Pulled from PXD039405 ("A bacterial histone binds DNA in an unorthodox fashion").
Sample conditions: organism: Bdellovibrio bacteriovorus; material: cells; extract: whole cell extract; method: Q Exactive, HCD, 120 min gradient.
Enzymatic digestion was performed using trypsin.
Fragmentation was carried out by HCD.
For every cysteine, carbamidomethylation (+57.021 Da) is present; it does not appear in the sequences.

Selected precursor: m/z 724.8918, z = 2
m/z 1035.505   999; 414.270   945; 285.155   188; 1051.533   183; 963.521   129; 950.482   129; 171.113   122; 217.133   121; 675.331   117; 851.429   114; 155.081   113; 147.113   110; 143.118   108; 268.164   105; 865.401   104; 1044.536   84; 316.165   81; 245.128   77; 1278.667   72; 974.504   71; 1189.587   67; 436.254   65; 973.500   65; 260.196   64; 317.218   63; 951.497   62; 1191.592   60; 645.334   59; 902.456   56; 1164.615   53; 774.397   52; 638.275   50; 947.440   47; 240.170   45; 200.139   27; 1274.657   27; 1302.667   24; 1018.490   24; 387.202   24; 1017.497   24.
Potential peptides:
1) AVNLTVAQTDPGIK, carrying a sodium ion in place of a proton (+21.982 Da) at an undetermined site - 0.90
Protein: Elongation factor P (efp, Q6MKB4)
Position in protein: 128-141
Organism: Bdellovibrio bacteriovorus
Measured neutral mass: 1447.769 Da
Identified fragments:
1035.505	b10
414.270	y4
285.155	b3
1051.533	y10
950.482	y9
171.113	b2
851.429	y8
155.081	int(PG)
147.113	y1
143.118	a2
268.164	int(PGI)
1278.667	y12
1189.587	b12
260.196	y2
317.218	y3
1164.615	y11
1302.667	b13
1018.490	b10-NH3
1017.497	b10-H2O